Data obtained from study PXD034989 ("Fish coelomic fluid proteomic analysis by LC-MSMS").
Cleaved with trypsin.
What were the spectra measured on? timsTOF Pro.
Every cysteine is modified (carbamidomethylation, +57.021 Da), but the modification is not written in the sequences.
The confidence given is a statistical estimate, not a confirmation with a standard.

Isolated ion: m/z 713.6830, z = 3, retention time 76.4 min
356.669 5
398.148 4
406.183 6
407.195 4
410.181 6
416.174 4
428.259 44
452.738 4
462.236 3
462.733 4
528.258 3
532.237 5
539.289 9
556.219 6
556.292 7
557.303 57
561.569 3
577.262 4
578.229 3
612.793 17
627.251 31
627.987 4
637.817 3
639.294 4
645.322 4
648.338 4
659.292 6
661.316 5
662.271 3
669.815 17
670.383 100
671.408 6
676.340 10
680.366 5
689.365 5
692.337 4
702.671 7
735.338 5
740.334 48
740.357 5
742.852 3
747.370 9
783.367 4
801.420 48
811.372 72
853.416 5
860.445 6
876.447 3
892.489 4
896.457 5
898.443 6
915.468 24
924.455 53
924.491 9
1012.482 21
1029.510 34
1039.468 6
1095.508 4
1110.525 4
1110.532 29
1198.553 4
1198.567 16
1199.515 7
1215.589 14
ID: AHAEM(ox)AIALWNNMLEPVGR - high
Mass error: -6.0 ppm; Share of listed intensity explained: 79%; Bond coverage: 11 of 18; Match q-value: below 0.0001; Observed mass: 2138.027 Da; Stretches of unproven order: A1-M5, P16-R19
Marked peaks: 428.259 y4, 557.303 y5, 670.383 y6, 801.420 y7, 915.468 y8, 1029.510 y9, 1215.589 y10, 556.219 b5, 627.251 b6, 740.334 b7, 811.372 b8, 924.455 b9, 462.733 b9 2+, 1110.532 b10, 612.793 b11 2+, 669.815 b12 2+, 735.338 b13 2+, 539.289 y5-H2O, 898.443 y8-NH3, 1012.482 y9-NH3, 1198.567 y10-NH3, 676.340 b7-CH4SO, 747.370 b8-CH4SO, 783.367 b14-NH3 2+, 896.457 a9, 528.258 int LWNN